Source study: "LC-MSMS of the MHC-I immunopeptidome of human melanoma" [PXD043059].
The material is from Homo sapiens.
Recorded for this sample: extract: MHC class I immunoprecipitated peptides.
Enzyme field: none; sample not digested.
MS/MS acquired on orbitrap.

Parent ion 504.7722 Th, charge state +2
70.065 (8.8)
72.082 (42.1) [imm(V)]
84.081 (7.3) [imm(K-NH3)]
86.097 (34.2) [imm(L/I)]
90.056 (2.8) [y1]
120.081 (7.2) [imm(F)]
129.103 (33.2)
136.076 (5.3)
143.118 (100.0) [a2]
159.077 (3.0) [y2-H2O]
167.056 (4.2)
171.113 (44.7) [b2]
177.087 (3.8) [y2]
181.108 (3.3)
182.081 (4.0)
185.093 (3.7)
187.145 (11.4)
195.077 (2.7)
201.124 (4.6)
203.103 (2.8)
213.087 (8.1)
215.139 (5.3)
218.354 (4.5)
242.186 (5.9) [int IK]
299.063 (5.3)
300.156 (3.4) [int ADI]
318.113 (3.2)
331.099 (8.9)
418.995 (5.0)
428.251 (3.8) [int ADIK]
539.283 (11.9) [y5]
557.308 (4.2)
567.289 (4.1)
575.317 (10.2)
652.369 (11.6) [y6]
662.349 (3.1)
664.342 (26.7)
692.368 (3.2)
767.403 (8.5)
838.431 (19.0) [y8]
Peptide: AVADIKFSSA, probability 99%
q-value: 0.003 | Protein: Nitric oxide-associated protein 1 (NOA1, Q8NC60) | Order not fixed by the main ion series: A1-V2, A3-D4, K6-S8